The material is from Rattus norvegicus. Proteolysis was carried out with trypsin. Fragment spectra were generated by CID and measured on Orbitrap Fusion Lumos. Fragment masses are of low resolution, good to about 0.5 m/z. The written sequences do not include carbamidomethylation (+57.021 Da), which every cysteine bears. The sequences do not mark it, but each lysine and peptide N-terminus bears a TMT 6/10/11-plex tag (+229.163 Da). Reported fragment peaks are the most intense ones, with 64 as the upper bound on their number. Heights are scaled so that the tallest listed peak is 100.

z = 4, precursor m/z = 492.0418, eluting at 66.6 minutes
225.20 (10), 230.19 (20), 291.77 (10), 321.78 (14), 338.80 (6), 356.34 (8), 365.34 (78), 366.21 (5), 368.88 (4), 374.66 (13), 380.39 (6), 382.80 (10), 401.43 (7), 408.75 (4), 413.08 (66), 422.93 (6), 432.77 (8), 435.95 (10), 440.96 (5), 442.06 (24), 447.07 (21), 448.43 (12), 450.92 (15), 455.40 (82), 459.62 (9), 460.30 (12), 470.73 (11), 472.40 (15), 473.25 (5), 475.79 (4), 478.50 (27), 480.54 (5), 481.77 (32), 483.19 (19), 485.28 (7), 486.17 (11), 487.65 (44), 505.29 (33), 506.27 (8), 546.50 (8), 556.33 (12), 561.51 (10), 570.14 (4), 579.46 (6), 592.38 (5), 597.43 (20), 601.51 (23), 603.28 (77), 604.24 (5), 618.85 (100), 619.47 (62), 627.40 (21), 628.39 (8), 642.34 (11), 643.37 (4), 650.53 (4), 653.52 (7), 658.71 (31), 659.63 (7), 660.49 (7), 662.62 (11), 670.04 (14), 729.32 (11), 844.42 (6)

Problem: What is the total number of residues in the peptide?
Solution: It contains 12 residues.

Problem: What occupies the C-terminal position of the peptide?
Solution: Residue: glutamate (E).

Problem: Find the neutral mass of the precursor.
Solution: 1964.138 Da = 4 × (m/z − 1.00728).

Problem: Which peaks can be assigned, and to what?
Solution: y3(2+) (321.78), y4(2+) (365.34), b6(2+) (382.80), b8(3+) (413.08), b9(3+) (442.06), y7(3+) (447.07), y8(3+) (470.73), b3 (485.28), y2 (505.29), y2 isotope (506.27), b4 (556.33), b7(2+) (561.51), y6(2+) (601.51), b8(2+) (618.85), b5 (627.40), b5 isotope (628.39), y3 (642.34), y3 isotope (643.37), b9(2+) (662.62), y7(2+) (670.04), y4 (729.32), y5 (844.42)

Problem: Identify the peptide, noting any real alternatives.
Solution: VGVAAHKDSHKE
P(correct): 0.99

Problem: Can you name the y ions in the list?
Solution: y2, y3, y4, y5, y6, y7 and y8.

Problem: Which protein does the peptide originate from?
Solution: Protein S100-A8 (S100a8, P50115), residues 78 to 89.